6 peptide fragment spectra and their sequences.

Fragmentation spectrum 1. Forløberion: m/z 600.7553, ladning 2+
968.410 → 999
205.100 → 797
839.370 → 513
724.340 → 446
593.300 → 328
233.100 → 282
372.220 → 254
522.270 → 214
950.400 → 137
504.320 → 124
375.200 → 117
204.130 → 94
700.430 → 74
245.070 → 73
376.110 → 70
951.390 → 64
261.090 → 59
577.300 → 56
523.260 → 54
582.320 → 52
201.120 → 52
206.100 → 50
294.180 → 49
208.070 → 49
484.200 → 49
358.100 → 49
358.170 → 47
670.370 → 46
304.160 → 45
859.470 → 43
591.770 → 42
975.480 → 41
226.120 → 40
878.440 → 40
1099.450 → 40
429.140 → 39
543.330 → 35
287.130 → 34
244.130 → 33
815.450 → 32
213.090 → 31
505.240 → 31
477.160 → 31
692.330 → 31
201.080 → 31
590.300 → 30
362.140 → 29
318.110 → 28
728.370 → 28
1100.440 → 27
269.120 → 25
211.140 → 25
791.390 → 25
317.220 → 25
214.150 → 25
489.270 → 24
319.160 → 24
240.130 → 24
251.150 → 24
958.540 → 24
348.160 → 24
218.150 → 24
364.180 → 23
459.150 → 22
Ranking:
  TMEDMAFAER	high
Precursor mass error: +0.8 ppm
Order not shown by the fragments: E9-R10
Labelled peaks:
968.410 → 999 <y8>
205.100 → 797 <a2>
839.370 → 513 <y7>
724.340 → 446 <y6>
593.300 → 328 <y5>
233.100 → 282 <?>
372.220 → 254 <?>
522.270 → 214 <y4>
950.400 → 137 <y8-H2O>
504.320 → 124 <?>
375.200 → 117 <y3>
204.130 → 94 <?>
700.430 → 74 <?>
245.070 → 73 <?>
376.110 → 70 <?>
951.390 → 64 <y8-NH3>
261.090 → 59 <int. ME>
577.300 → 56 <?>
523.260 → 54 <?>
582.320 → 52 <?>
201.120 → 52 <?>
206.100 → 50 <?>
294.180 → 49 <?>
208.070 → 49 <?>
484.200 → 49 <?>
358.100 → 49 <?>
358.170 → 47 <y3-NH3>
670.370 → 46 <?>
304.160 → 45 <y2>
859.470 → 43 <?>
591.770 → 42 <?>
975.480 → 41 <?>
226.120 → 40 <?>
878.440 → 40 <?>
1099.450 → 40 <y9>
429.140 → 39 <?>
543.330 → 35 <?>
287.130 → 34 <y2-NH3>
244.130 → 33 <?>
815.450 → 32 <?>
213.090 → 31 <?>
505.240 → 31 <y4-NH3>
477.160 → 31 <b4>
692.330 → 31 <?>
201.080 → 31 <?>
590.300 → 30 <?>
362.140 → 29 <b3>
318.110 → 28 <int. DMA>
728.370 → 28 <?>
1100.440 → 27 <?>
269.120 → 25 <?>
211.140 → 25 <?>
791.390 → 25 <?>
317.220 → 25 <?>
214.150 → 25 <?>
489.270 → 24 <?>
319.160 → 24 <?>
240.130 → 24 <?>
251.150 → 24 <?>
958.540 → 24 <?>
348.160 → 24 <?>
218.150 → 24 <?>
364.180 → 23 <?>
459.150 → 22 <b4-H2O>

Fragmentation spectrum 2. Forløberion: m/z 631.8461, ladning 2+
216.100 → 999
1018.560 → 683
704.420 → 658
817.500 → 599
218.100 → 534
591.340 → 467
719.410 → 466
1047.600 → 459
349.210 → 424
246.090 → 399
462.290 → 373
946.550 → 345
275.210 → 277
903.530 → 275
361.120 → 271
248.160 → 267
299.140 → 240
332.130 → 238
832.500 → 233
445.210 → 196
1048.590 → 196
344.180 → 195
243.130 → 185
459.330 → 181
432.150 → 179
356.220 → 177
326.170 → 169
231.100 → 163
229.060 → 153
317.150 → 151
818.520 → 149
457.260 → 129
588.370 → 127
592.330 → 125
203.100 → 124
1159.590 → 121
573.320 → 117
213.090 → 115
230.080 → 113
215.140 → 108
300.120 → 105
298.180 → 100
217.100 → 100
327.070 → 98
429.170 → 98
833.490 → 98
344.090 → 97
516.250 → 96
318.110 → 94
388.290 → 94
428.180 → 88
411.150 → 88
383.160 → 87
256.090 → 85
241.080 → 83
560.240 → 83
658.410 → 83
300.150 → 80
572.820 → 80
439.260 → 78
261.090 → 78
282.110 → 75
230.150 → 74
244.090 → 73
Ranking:
  TNTELLELTTK	high
Precursor mass error: +0.9 ppm
Order not shown by the fragments: T1-N2, T10-K11
Labelled peaks:
216.100 → 999 <b2>
1018.560 → 683 <?>
704.420 → 658 <y6>
817.500 → 599 <y7>
218.100 → 534 <?>
591.340 → 467 <y5>
719.410 → 466 <?>
1047.600 → 459 <y9>
349.210 → 424 <y3>
246.090 → 399 <?>
462.290 → 373 <y4>
946.550 → 345 <y8>
275.210 → 277 <?>
903.530 → 275 <?>
361.120 → 271 <?>
248.160 → 267 <y2>
299.140 → 240 <b3-H2O>
332.130 → 238 <?>
832.500 → 233 <?>
445.210 → 196 <?>
1048.590 → 196 <?>
344.180 → 195 <?>
243.130 → 185 <?>
459.330 → 181 <?>
432.150 → 179 <?>
356.220 → 177 <int. ELL>
326.170 → 169 <?>
231.100 → 163 <int. TE>
229.060 → 153 <?>
317.150 → 151 <b3>
818.520 → 149 <?>
457.260 → 129 <?>
588.370 → 127 <?>
592.330 → 125 <?>
203.100 → 124 <?>
1159.590 → 121 <?>
573.320 → 117 <y5-H2O>
213.090 → 115 <int. TE-H2O>
230.080 → 113 <?>
215.140 → 108 <int. LT>
300.120 → 105 <b3-NH3>
298.180 → 100 <?>
217.100 → 100 <?>
327.070 → 98 <?>
429.170 → 98 <b4-NH3>
833.490 → 98 <?>
344.090 → 97 <?>
516.250 → 96 <?>
318.110 → 94 <?>
388.290 → 94 <?>
428.180 → 88 <b4-H2O>
411.150 → 88 <?>
383.160 → 87 <?>
256.090 → 85 <?>
241.080 → 83 <?>
560.240 → 83 <?>
658.410 → 83 <?>
300.150 → 80 <?>
572.820 → 80 <?>
439.260 → 78 <?>
261.090 → 78 <?>
282.110 → 75 <?>
230.150 → 74 <y2-H2O>
244.090 → 73 <?>

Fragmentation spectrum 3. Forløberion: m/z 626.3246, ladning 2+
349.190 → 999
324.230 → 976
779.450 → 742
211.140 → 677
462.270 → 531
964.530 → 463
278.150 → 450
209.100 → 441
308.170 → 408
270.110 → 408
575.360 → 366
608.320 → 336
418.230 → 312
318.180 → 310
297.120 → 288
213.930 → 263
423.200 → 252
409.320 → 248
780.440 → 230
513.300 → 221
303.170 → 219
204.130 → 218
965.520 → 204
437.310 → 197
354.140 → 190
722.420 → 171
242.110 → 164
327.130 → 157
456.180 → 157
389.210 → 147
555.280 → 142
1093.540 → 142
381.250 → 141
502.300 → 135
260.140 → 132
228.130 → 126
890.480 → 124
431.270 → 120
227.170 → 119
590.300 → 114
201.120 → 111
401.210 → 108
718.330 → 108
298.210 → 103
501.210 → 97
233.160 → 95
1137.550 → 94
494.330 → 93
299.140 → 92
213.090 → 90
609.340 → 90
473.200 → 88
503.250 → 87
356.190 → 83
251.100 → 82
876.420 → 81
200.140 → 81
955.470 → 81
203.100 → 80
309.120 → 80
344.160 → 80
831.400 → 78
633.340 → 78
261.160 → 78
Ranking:
  GTEGQGFLIAMK	high
Precursor mass error: +1.4 ppm
Order not shown by the fragments: G1-E3, G4-Q5, M11-K12
Labelled peaks:
349.190 → 999 <y3>
324.230 → 976 <?>
779.450 → 742 <y7>
211.140 → 677 <?>
462.270 → 531 <y4>
964.530 → 463 <y9>
278.150 → 450 <y2>
209.100 → 441 <?>
308.170 → 408 <?>
270.110 → 408 <b3-H2O>
575.360 → 366 <y5>
608.320 → 336 <?>
418.230 → 312 <?>
318.180 → 310 <int. GFL>
297.120 → 288 <?>
213.930 → 263 <?>
423.200 → 252 <?>
409.320 → 248 <?>
780.440 → 230 <?>
513.300 → 221 <?>
303.170 → 219 <?>
204.130 → 218 <?>
965.520 → 204 <?>
437.310 → 197 <?>
354.140 → 190 <?>
722.420 → 171 <y6>
242.110 → 164 <?>
327.130 → 157 <b4-H2O>
456.180 → 157 <?>
389.210 → 147 <?>
555.280 → 142 <?>
1093.540 → 142 <?>
381.250 → 141 <?>
502.300 → 135 <?>
260.140 → 132 <?>
228.130 → 126 <?>
890.480 → 124 <y8-NH3>
431.270 → 120 <?>
227.170 → 119 <?>
590.300 → 114 <?>
201.120 → 111 <?>
401.210 → 108 <?>
718.330 → 108 <?>
298.210 → 103 <int. LIA>
501.210 → 97 <?>
233.160 → 95 <?>
1137.550 → 94 <?>
494.330 → 93 <?>
299.140 → 92 <?>
213.090 → 90 <?>
609.340 → 90 <?>
473.200 → 88 <b5>
503.250 → 87 <?>
356.190 → 83 <?>
251.100 → 82 <?>
876.420 → 81 <?>
200.140 → 81 <?>
955.470 → 81 <?>
203.100 → 80 <?>
309.120 → 80 <?>
344.160 → 80 <?>
831.400 → 78 <?>
633.340 → 78 <?>
261.160 → 78 <?>

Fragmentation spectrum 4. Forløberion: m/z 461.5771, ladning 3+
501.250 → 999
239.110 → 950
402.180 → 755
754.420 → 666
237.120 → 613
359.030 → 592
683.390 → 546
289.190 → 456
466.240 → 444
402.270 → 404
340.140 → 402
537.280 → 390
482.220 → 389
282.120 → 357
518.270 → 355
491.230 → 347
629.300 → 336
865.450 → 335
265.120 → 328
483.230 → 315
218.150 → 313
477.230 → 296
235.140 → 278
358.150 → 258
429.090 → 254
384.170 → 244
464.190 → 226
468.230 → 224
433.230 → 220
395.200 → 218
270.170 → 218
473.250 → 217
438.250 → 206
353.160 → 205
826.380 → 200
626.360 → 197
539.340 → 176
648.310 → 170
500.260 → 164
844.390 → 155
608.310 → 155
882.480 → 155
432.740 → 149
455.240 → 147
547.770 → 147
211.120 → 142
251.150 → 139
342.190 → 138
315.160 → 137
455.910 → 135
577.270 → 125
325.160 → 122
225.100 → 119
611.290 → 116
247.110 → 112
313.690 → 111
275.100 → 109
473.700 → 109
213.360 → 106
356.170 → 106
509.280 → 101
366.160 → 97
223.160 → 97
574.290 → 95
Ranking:
  HTYVQAGSHIAAK	high
Precursor mass error: -0.6 ppm
Species: Rattus norvegicus
Order not shown by the fragments: H1-T2, A12-K13
Labelled peaks:
501.250 → 999 <b4>
239.110 → 950 <b2>
402.180 → 755 <b3>
754.420 → 666 <y8>
237.120 → 613 <?>
359.030 → 592 <?>
683.390 → 546 <y7>
289.190 → 456 <y3>
466.240 → 444 <?>
402.270 → 404 <y4>
340.140 → 402 <?>
537.280 → 390 <?>
482.220 → 389 <b9-H2O(2+)>
282.120 → 357 <int. GSH>
518.270 → 355 <?>
491.230 → 347 <b9(2+)>
629.300 → 336 <b5>
865.450 → 335 <y9-NH3>
265.120 → 328 <int. TY>
483.230 → 315 <b4-H2O>
218.150 → 313 <y2>
477.230 → 296 <?>
235.140 → 278 <?>
358.150 → 258 <?>
429.090 → 254 <?>
384.170 → 244 <b3-H2O>
464.190 → 226 <?>
468.230 → 224 <?>
433.230 → 220 <y9-NH3(2+)>
395.200 → 218 <?>
270.170 → 218 <y5(2+)>
473.250 → 217 <a4>
438.250 → 206 <?>
353.160 → 205 <int. AGSH>
826.380 → 200 <b8-H2O>
626.360 → 197 <y6>
539.340 → 176 <y5>
648.310 → 170 <?>
500.260 → 164 <?>
844.390 → 155 <b8>
608.310 → 155 <?>
882.480 → 155 <y9>
432.740 → 149 <y9-H2O(2+)>
455.240 → 147 <?>
547.770 → 147 <b10(2+)>
211.120 → 142 <a2>
251.150 → 139 <int. HI>
342.190 → 138 <y7(2+)>
315.160 → 137 <b5(2+)>
455.910 → 135 <parent-NH3(3+)>
577.270 → 125 <?>
325.160 → 122 <?>
225.100 → 119 <int. SH>
611.290 → 116 <b5-H2O>
247.110 → 112 <int. TY-H2O>
313.690 → 111 <y6(2+)>
275.100 → 109 <?>
473.700 → 109 <?>
213.360 → 106 <?>
356.170 → 106 <?>
509.280 → 101 <?>
366.160 → 97 <?>
223.160 → 97 <?>
574.290 → 95 <b11-H2O(2+)>

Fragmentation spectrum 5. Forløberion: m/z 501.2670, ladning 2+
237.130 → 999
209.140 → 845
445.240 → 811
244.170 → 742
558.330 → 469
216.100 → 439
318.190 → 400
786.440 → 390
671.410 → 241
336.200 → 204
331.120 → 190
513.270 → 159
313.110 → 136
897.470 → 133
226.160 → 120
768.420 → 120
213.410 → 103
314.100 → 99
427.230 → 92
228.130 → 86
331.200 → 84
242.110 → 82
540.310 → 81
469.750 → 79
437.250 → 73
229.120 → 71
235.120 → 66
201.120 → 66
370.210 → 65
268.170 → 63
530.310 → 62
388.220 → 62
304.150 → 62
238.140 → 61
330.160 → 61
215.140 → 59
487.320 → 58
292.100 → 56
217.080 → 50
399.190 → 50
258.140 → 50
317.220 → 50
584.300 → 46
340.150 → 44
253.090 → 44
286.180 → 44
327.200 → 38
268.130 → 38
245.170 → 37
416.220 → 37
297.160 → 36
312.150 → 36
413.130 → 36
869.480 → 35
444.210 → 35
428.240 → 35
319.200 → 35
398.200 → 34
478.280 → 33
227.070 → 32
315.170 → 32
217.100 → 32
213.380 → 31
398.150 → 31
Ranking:
  NTDLIGGSPK	high
Precursor mass error: +0.5 ppm
Species: Rattus norvegicus
Order not shown by the fragments: N1-T2, P9-K10
Labelled peaks:
237.130 → 999 <?>
209.140 → 845 <?>
445.240 → 811 <y5>
244.170 → 742 <y2>
558.330 → 469 <y6>
216.100 → 439 <b2>
318.190 → 400 <?>
786.440 → 390 <y8>
671.410 → 241 <y7>
336.200 → 204 <?>
331.120 → 190 <b3>
513.270 → 159 <?>
313.110 → 136 <b3-H2O>
897.470 → 133 <?>
226.160 → 120 <?>
768.420 → 120 <y8-H2O>
213.410 → 103 <?>
314.100 → 99 <b3-NH3>
427.230 → 92 <y5-H2O>
228.130 → 86 <?>
331.200 → 84 <y3>
242.110 → 82 <?>
540.310 → 81 <y6-H2O>
469.750 → 79 <?>
437.250 → 73 <?>
229.120 → 71 <int. DL>
235.120 → 66 <?>
201.120 → 66 <?>
370.210 → 65 <y4-H2O>
268.170 → 63 <?>
530.310 → 62 <?>
388.220 → 62 <y4>
304.150 → 62 <?>
238.140 → 61 <?>
330.160 → 61 <?>
215.140 → 59 <?>
487.320 → 58 <?>
292.100 → 56 <?>
217.080 → 50 <?>
399.190 → 50 <?>
258.140 → 50 <?>
317.220 → 50 <?>
584.300 → 46 <?>
340.150 → 44 <?>
253.090 → 44 <?>
286.180 → 44 <?>
327.200 → 38 <y7-H2O(2+)>
268.130 → 38 <?>
245.170 → 37 <?>
416.220 → 37 <?>
297.160 → 36 <?>
312.150 → 36 <?>
413.130 → 36 <?>
869.480 → 35 <y9-H2O>
444.210 → 35 <b4>
428.240 → 35 <?>
319.200 → 35 <?>
398.200 → 34 <?>
478.280 → 33 <?>
227.070 → 32 <?>
315.170 → 32 <int. IGGS>
217.100 → 32 <?>
213.380 → 31 <?>
398.150 → 31 <?>

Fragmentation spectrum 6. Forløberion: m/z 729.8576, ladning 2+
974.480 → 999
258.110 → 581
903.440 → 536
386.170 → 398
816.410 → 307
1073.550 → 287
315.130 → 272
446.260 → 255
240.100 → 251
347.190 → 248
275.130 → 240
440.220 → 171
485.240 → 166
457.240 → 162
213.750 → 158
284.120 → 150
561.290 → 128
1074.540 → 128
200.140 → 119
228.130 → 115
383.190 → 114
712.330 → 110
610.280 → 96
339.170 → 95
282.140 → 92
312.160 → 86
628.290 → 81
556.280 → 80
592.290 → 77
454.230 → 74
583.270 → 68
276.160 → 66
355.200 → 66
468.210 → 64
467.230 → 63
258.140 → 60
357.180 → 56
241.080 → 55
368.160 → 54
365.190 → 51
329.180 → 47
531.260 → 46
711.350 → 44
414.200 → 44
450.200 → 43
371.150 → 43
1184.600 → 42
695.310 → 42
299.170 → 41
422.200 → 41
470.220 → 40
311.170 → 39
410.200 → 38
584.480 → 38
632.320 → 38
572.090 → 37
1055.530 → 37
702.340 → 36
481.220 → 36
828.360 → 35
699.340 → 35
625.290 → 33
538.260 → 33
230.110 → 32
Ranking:
  AGEQVASSPADVAEK	high
Precursor mass error: +0.6 ppm
Species: Rattus norvegicus
Order not shown by the fragments: A1-E3, E14-K15
Labelled peaks:
974.480 → 999 <y10>
258.110 → 581 <b3>
903.440 → 536 <y9>
386.170 → 398 <b4>
816.410 → 307 <y8>
1073.550 → 287 <y11>
315.130 → 272 <int. GEQ>
446.260 → 255 <y4>
240.100 → 251 <b3-H2O>
347.190 → 248 <y3>
275.130 → 240 <?>
440.220 → 171 <?>
485.240 → 166 <b5>
457.240 → 162 <a5>
213.750 → 158 <?>
284.120 → 150 <?>
561.290 → 128 <y5>
1074.540 → 128 <?>
200.140 → 119 <?>
228.130 → 115 <?>
383.190 → 114 <int. PADV>
712.330 → 110 <b8-H2O>
610.280 → 96 <?>
339.170 → 95 <?>
282.140 → 92 <?>
312.160 → 86 <?>
628.290 → 81 <?>
556.280 → 80 <b6>
592.290 → 77 <y12-H2O(2+)>
454.230 → 74 <int. PADVA>
583.270 → 68 <int. PADVAE>
276.160 → 66 <y2>
355.200 → 66 <?>
468.210 → 64 <b5-NH3>
467.230 → 63 <b5-H2O>
258.140 → 60 <y2-H2O>
357.180 → 56 <int. EQV>
241.080 → 55 <?>
368.160 → 54 <b4-H2O>
365.190 → 51 <y7(2+)>
329.180 → 47 <y3-H2O>
531.260 → 46 <?>
711.350 → 44 <?>
414.200 → 44 <int. GEQV>
450.200 → 43 <?>
371.150 → 43 <?>
1184.600 → 42 <y12-NH3>
695.310 → 42 <?>
299.170 → 41 <int. QVA>
422.200 → 41 <?>
470.220 → 40 <?>
311.170 → 39 <?>
410.200 → 38 <?>
584.480 → 38 <?>
632.320 → 38 <y6>
572.090 → 37 <?>
1055.530 → 37 <y11-H2O>
702.340 → 36 <?>
481.220 → 36 <?>
828.360 → 35 <?>
699.340 → 35 <?>
625.290 → 33 <b7-H2O>
538.260 → 33 <b6-H2O>
230.110 → 32 <a3>

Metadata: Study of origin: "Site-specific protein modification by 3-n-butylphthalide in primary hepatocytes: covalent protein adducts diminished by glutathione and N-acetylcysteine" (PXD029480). Organism of origin: Rattus norvegicus. Proteolysis: trypsin. Data were collected on Q Exactive HF-X.